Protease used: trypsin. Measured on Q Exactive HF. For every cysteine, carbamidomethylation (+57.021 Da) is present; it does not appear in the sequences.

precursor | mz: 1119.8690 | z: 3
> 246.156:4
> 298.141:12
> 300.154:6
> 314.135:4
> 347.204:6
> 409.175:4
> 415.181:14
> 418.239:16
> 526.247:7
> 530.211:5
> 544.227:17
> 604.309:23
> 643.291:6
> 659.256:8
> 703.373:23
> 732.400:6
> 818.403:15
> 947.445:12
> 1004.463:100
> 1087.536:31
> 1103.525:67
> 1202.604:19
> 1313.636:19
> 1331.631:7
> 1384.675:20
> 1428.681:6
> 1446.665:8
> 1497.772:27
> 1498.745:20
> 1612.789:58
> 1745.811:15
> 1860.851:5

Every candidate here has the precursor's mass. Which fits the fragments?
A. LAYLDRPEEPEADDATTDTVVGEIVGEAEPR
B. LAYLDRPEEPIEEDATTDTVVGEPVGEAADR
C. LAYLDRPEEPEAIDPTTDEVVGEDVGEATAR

C
Matching b and y ions: 4 for A, 2 for B and 20 for C.

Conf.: firm, 99%
Fragment assignments: 246.156 = y2, 298.141 = internal-PEA, 300.154 = internal-AID, 314.135 = internal-DPT, 347.204 = y3, 415.181 = internal-DPTT, 418.239 = y4, 526.247 = internal-PEAID, 544.227 = internal-PTTDE, 604.309 = y6, 643.291 = internal-PTTDEV, 703.373 = y7, 732.400 = b6, 818.403 = y8, 947.445 = y9, 1004.463 = y10, 1087.536 = b9, 1103.525 = y11, 1202.604 = y12, 1313.636 = b11, 1331.631 = y13, 1384.675 = b12, 1428.681 = y14-H2O, 1446.665 = y14, 1497.772 = b13, 1612.789 = b14, 1745.811 = y17, 1860.851 = y18